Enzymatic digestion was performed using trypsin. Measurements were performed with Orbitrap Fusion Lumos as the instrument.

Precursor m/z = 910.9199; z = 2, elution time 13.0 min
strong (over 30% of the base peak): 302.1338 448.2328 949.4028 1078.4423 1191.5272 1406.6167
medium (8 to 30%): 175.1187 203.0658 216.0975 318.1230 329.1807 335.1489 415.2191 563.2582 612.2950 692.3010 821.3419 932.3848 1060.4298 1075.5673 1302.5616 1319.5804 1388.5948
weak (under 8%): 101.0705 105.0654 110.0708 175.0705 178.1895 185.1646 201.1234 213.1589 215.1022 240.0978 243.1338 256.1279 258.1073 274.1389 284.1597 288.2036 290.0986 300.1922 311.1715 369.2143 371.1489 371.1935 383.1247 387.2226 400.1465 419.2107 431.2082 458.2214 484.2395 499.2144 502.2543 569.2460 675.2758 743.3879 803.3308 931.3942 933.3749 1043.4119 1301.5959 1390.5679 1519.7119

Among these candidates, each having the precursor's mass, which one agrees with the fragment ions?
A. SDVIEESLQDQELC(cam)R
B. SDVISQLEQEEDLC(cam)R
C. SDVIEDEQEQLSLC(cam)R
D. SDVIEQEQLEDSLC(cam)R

B, i.e. SDVISQLEQEEDLC(cam)R. Matched b and y ions per candidate: 8 for A, 17 for B, 8 for C and 8 for D.

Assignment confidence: near certain, 99%
Fragment assignments: [(101.07, "immonium Q"), (175.07, "a_2"), (175.12, "y_1"), (185.16, "int(VI-CO)"), (201.12, "int(IS)"), (203.07, "b_2"), (213.16, "int(VI)"), (215.10, "int(DV)"), (216.10, "int(SQ)"), (240.10, "int(EQ-H2O)"), (243.13, "int(LE)"), (258.11, "int(EQ)"), (274.14, "a_3"), (300.19, "int(VIS)"), (302.13, "b_3"), (311.17, "int(ISQ-H2O)"), (318.12, "y_2-NH3"), (329.18, "int(ISQ)"), (335.15, "y_2"), (371.19, "int(QLE)"), (387.22, "a_4"), (415.22, "b_4"), (431.21, "y_3-NH3"), (448.23, "y_3"), (458.22, "int(SQLE)"), (484.24, "b_5-H2O"), (502.25, "b_5"), (563.26, "y_4"), (612.30, "b_6-H2O"), (675.28, "y_5-NH3"), (692.30, "y_5"), (743.39, "b_7"), (803.33, "y_6-H2O"), (821.34, "y_6"), (931.39, "y_7-H2O"), (949.40, "y_7"), (1060.43, "y_8-H2O"), (1078.44, "y_8"), (1191.53, "y_9"), (1302.56, "y_10-NH3"), (1319.58, "y_10"), (1388.59, "y_11-H2O"), (1406.62, "y_11"), (1519.71, "y_12")]